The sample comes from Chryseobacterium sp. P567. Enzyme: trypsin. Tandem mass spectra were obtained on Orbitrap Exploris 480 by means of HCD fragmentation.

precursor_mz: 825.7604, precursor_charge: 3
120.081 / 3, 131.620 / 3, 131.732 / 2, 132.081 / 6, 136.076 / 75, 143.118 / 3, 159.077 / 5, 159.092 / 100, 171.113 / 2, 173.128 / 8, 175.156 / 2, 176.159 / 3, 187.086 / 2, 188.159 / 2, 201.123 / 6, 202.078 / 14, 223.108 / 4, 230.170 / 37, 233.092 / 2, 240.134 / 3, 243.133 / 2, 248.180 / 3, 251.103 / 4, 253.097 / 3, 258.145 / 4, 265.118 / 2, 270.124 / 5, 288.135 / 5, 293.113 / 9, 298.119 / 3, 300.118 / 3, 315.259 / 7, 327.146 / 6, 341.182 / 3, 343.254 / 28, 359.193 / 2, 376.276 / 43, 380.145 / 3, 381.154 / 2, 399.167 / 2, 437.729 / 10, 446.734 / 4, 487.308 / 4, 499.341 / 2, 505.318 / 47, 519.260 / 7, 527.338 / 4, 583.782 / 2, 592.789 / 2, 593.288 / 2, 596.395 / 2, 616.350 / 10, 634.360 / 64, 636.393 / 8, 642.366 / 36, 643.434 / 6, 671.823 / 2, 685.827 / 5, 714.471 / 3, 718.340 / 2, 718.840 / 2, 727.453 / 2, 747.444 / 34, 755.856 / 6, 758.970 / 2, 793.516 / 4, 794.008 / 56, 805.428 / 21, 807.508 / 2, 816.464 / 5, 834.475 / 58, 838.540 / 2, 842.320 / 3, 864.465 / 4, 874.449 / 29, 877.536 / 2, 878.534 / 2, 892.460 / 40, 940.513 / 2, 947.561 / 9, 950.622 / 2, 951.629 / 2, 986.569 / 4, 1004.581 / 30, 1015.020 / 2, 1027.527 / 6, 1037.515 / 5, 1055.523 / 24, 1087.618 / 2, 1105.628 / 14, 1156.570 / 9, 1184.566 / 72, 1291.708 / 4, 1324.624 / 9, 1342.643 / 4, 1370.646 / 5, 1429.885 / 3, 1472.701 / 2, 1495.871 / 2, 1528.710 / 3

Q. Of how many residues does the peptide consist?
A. It has 17 residues.

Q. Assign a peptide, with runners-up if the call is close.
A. [TMT6plex]-LPSDYSYEWTGLSLEEK[TMT6plex]
Chance of being right: 99%

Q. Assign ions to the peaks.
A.
376.276 → y1+
505.318 → y2+
634.360 → y3+
747.444 → y4+
834.475 → y5+
947.561 → y6+
1004.581 → y7+
1105.628 → y8+
1291.708 → y9+
343.254 → b1+
527.338 → b3+
642.366 → b4+
805.428 → b5+
892.460 → b6+
1055.523 → b7+
1184.566 → b8+
1370.646 → b9+
1528.710 → b11+
487.308 → y2-H2O+
616.350 → y3-H2O+
816.464 → y5-H2O+
986.569 → y7-H2O+
1087.618 → y8-H2O+
874.449 → b6-H2O+
1037.515 → b7-H2O+
315.259 → a1+
499.341 → a3+
864.465 → a6+
1027.527 → a7+
1156.570 → a8+
1342.643 → a9+
143.118 → internal GL-CO
159.077 → internal TG
171.113 → internal GL
173.128 → internal LS-CO
201.123 → internal LS
223.108 → internal YS-CO
233.092 → internal YS-H2O
240.134 → internal GLS-H2O
243.133 → internal LE
251.103 → internal YS
258.145 → internal GLS
265.118 → internal YE-CO
270.124 → internal WT-H2O
288.135 → internal WT
293.113 → internal YE
300.118 → internal PSD
359.193 → internal TGLS
380.145 → internal SYE
136.076 → immonium Y
159.092 → immonium W
230.170 → intact tag

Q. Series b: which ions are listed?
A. b1, b3, b4, b5, b6, b7, b8, b9 and b11.

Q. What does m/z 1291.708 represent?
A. m/z 1291.708 represents y9+, namely the last 9 residues (WTGLSLEEK), charge 1+.

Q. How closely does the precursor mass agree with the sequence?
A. Calculation gives m/z 825.7614, hence an error of -1.2 ppm.